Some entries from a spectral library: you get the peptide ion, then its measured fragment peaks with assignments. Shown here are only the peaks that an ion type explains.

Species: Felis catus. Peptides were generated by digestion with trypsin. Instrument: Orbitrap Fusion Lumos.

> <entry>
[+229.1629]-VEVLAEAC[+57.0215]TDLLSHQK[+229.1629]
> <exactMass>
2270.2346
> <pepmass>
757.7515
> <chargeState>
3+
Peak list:
101.071[16] Q immonium, 102.055[10] E immonium, 110.071[44] H immonium, 133.043[10] C(cam) immonium, 230.170[100] intact tag
321.200[17] y3++, 376.276[69] y1+, 458.281[33] b2+, 487.306[12] y2-NH3+, 504.335[33] y2+
557.350[25] b3+, 641.395[19] y3+, 670.433[35] b4+, 728.426[31] y4+, 741.471[29] b5+
752.076[7] parent-NH3+++, 841.510[19] y5+, 870.515[36] b6+, 941.548[24] b7+, 1170.666[10] y8+
1317.653[14] b10+
//
Est. probability: 0.99

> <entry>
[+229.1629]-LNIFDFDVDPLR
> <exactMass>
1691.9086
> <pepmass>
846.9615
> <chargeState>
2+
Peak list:
120.080[3] F immonium, 158.092[1] y1-NH3+, 175.118[19] y1+, 183.149[4] internal PL-CO, 211.143[4] internal PL
230.170[18] intact tag, 263.102[2] internal FD, 271.176[3] y2-NH3+, 288.203[1] y2+, 315.259[7] a1+
343.254[10] b1+, 367.245[4] y3-H2O+, 368.229[11] y3-NH3+, 378.128[1] internal DFD, 385.255[100] y3+
429.301[1] a2+, 457.296[18] b2+, 483.255[2] y4-NH3+, 500.282[1] y4+, 525.197[2] internal FDFD
542.385[9] a3+, 570.380[12] b3+, 599.350[13] y5+, 689.454[2] a4+, 717.448[7] b4+
832.474[23] b5+, 837.956[1] parent-H2O++, 838.445[3] parent-NH3++, 861.444[12] y7+, 951.544[1] a6+
976.469[2] y8+, 979.543[4] b6+, 1077.542[1] b7-NH3+, 1094.568[22] b7+, 1123.537[5] y9+
1193.636[4] b8+, 1236.631[3] y10+, 1290.650[1] b9-H2O+, 1291.640[2] b9-NH3+, 1308.662[32] b9+
1333.642[1] y11-NH3+, 1350.662[5] y11+
//
Est. probability: 0.99